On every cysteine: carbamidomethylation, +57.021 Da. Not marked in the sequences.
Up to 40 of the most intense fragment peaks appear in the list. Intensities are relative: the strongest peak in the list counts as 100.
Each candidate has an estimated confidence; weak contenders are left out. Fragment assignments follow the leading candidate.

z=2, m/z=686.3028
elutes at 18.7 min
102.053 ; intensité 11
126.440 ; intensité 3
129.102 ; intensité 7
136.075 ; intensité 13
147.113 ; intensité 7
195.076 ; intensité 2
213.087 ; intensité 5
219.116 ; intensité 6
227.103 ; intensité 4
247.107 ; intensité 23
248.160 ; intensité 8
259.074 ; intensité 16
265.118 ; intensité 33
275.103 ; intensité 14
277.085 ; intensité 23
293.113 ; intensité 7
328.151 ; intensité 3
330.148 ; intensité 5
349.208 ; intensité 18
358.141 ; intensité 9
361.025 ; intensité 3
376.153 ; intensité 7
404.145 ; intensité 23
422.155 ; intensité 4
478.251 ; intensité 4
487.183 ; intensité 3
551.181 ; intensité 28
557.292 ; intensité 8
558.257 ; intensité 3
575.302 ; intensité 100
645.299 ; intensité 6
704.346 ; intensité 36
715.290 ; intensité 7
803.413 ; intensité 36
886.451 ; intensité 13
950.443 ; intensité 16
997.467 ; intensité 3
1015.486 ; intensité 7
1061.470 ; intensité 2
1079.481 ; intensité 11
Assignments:
  147.113 y1 +K
  248.160 y2 +T
  349.208 y3 +T
  478.251 y4 +E
  575.302 y5 +P
  704.346 y6 +E
  803.413 y7 +V
  950.443 y8 +M[Oxidation]
  1079.481 y9 +E
  293.113 b2 +EY
  422.155 b3 +E
  129.102 y1-18
  557.292 y5-18
  886.451 y8-64
  1015.486 y9-64
  275.103 b2-18
  404.145 b3-18
  551.181 b4-18
  265.118 a2
  227.103 int EP
  259.074 int EM[Oxidation]-18
  277.085 int EM[Oxidation]
  328.151 int PET
  358.141 int EM[Oxidation]V-18
  376.153 int EM[Oxidation]V
  136.075 Imm-Y
Putative peptide: EYEM[Oxidation]VEPETTK
Confidence: 99%
Chemical formula: C58H90N12O24S | Matched intensity: 85% | Protein match: tRNA(His) guanylyltransferase (SMACR_05003, A0A8S9A307) | Location: 217-227

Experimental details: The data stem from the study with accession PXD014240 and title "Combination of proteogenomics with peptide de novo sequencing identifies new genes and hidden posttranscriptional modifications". organism=Sordaria macrospora. Sample conditions: strain: R19027 (wild type); genotype: wild type; genome: PRJNA391581; material: mycelium; time: 7 days; medium: BMM liquid medium; method: trypsin digestion, pH 8. The enzyme used for digestion was trypsin.